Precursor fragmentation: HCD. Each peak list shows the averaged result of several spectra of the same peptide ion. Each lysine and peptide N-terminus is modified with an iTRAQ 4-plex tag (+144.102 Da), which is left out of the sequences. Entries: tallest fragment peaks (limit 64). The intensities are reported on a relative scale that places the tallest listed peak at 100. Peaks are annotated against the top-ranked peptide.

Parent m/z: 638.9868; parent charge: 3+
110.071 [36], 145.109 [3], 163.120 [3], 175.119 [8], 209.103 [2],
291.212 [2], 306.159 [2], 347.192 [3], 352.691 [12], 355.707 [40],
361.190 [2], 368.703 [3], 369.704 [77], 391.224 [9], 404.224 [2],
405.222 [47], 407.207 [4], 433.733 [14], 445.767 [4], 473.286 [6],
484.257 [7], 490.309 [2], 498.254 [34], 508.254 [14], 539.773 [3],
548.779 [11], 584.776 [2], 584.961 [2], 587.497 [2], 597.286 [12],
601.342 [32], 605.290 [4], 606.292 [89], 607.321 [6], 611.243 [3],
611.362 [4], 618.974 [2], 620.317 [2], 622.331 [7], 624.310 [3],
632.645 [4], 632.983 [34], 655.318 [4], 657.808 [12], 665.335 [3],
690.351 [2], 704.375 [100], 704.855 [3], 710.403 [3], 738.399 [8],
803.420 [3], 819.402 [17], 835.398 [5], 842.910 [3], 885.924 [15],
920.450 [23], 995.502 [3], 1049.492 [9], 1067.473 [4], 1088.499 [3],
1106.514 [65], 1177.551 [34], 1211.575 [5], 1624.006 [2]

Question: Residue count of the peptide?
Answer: Number of residues: 16.

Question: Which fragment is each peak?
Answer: 175.12 = y1, 306.16 = y2, 407.21 = y3, 508.25 = y4, 607.32 = y5, 704.38 = y6, 352.69 = y6^2+, 819.40 = y7, 920.45 = y8, 1049.49 = y9, 1106.51 = y10, 1177.55 = y11, 657.81 = y12^2+, 835.40 = y15^2+, 473.29 = b3, 601.34 = b4, 738.40 = b5, 369.70 = b5^2+, 405.22 = b6^2+, 433.73 = b7^2+, 995.50 = b8, 498.25 = b8^2+, 548.78 = b9^2+, 1211.58 = b10, 606.29 = b10^2+, 1088.50 = y10-18, 361.19 = b5-17^2+, 539.77 = b9-18^2+, 597.29 = b10-18^2+, 710.40 = a5, 632.98 = precursor-18^3+, 209.10 = internal-HA, 110.07 = imm. H, 145.11 = cleaved tag

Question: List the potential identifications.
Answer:
1) TVQQHAGETDPVTTMR (99%)

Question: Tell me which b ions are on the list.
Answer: b3, b4, b5, b6, b7, b8, b9 and b10.

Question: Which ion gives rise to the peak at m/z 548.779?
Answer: The peak at m/z 548.779 is b9^2+: the first 9 residues (TVQQHAGET), charge 2+.

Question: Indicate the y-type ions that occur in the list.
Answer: y1, y2, y3, y4, y5, y6, y7, y8, y9, y10, y11, y12 and y15.